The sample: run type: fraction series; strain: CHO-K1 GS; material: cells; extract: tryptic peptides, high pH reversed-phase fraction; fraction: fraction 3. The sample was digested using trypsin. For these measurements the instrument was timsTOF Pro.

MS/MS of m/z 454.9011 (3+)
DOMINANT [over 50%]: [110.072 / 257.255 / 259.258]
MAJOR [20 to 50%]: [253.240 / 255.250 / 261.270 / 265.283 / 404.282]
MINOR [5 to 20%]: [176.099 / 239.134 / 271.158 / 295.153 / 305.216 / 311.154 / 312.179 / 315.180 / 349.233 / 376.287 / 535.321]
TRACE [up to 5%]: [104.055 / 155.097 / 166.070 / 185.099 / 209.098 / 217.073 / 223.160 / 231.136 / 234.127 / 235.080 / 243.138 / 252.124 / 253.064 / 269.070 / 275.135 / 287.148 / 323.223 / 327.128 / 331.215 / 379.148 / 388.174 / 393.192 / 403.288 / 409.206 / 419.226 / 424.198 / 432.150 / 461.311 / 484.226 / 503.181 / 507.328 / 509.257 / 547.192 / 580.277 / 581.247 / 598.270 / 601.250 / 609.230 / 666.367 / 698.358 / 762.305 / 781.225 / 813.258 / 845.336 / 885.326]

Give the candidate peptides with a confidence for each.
{"(+304.21)-VMMVNGDHR": 0.98}

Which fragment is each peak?
312.179 (y2); 484.226 (y4); 598.270 (y5); 404.282 (b1); 535.321 (b2); 666.367 (b3); 295.153 (y2-NH3); 581.247 (y5-NH3); 376.287 (a1); 507.328 (a2); 104.055 (M immonium); 110.072 (H immonium); 305.216 (intact tag)

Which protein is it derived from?
Histone-lysine N-methyltransferase EZH2 (Ezh2, A0A9J7J921), residues 704 to 712.

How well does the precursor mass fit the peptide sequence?
Error -4.0 ppm vs. calculated m/z 454.9029.